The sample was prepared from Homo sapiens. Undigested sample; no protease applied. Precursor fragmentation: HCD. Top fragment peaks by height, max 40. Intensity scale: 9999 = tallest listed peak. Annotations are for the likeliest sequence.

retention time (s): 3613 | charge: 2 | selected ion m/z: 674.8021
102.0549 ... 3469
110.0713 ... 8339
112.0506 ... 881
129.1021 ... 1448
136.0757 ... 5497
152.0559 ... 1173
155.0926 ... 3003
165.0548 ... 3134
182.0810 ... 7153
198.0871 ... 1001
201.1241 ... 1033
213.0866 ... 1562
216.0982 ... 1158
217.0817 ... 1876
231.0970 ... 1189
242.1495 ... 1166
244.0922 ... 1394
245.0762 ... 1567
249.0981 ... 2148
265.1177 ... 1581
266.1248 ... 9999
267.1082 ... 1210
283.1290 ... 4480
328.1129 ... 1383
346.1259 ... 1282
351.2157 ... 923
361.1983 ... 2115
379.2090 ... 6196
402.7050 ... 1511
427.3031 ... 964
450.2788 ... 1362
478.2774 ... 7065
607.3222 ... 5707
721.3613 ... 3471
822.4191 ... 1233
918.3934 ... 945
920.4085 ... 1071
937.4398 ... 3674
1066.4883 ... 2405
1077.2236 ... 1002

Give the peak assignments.
b2 266.1248
immonium H 110.0713
y1 182.0810
b4 478.2774
b3 379.2090
b5 607.3222
immonium Y 136.0757
y2 283.1290
b8 937.4398
b6 721.3613
immonium E 102.0549
b9 1066.4883
b2-NH3 249.0981
b3-H2O 361.1983
int TD 217.0817
y2-H2O 265.1177
int DE 245.0762
int ET-H2O 213.0866
b7-H2O++ 402.7050
int EN 244.0922
int TDE-H2O 328.1129
int TDE 346.1259
b7 822.4191
int ET 231.0970
int QL 242.1495
int NT 216.0982
b8-NH3 920.4085
int NT-H2O 198.0871
a3 351.2157

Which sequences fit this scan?
HQLVENTDETY
Posterior probability: 0.99